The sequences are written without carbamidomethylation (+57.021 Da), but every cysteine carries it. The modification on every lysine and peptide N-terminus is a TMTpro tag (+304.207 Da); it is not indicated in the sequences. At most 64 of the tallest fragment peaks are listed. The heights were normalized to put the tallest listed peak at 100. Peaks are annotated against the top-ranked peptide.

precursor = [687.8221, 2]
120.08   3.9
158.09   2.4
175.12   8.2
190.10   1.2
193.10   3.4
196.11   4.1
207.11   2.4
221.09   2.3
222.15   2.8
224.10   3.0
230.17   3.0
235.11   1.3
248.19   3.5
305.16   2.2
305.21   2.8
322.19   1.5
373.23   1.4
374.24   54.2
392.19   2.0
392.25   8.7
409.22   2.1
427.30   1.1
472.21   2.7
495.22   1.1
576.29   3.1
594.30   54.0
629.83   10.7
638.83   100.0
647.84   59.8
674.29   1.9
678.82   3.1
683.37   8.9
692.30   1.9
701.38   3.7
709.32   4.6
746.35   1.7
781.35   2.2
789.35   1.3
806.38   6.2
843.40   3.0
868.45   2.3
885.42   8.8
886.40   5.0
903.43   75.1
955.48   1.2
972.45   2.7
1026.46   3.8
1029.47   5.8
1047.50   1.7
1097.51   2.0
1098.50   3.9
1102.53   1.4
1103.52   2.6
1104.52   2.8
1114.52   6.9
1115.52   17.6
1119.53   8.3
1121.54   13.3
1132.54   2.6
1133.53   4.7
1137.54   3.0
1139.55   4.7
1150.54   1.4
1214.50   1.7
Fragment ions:
ion	m/z
y1	175.12
y2	322.19
y3	409.22
y5	594.30
y6	709.32
y7	806.38
y8	903.43
b1	472.21
b4	781.35
y1-NH3	158.09
y2-NH3	305.16
y3-NH3	392.19
y5-H2O	576.29
y6-NH3	692.30
y7-NH3	789.35
y8-H2O	885.42
y8-NH3	886.40
b4-H3PO4	683.37
b6-H3PO4	868.45
b7-H3PO4	955.48
precursor-H3PO4(2+)	638.83
precursor-H2O(2+)	678.82
internal SF-CO	207.11
internal SF	235.11
internal PPDGQ	495.22
imm(F)	120.08
whole tag	305.21
Candidate peptides: {"S(+79.97)PPDGQSFR": "confident"}
Mods: phosphorylation on S1
Monoisotopic mass: 1373.6301 Da
Backbone bonds with an ion: 7 of 8
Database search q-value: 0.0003
Protein: SH3 domain-binding protein 2 (SH3BP2, P78314)

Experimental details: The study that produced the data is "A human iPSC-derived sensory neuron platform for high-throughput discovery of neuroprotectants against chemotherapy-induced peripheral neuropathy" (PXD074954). Sample species: Homo sapiens. SDS lysis, reduction/alkylation, methanol/chloroform precipitation, Lys-C/trypsin digestion, Fe-NTA phosphopeptide enrichment, TMTpro 18plex labelling, high-pH reversed-phase fractionation into 24 fractions, LC-MS/MS on Orbitrap Ascend. Recorded for this sample: run type: fraction series; extract: Fe-NTA phosphopeptide enrichment; fraction: 7. Protease used: trypsin. Precursors were fragmented using HCD; instrument: Orbitrap Ascend.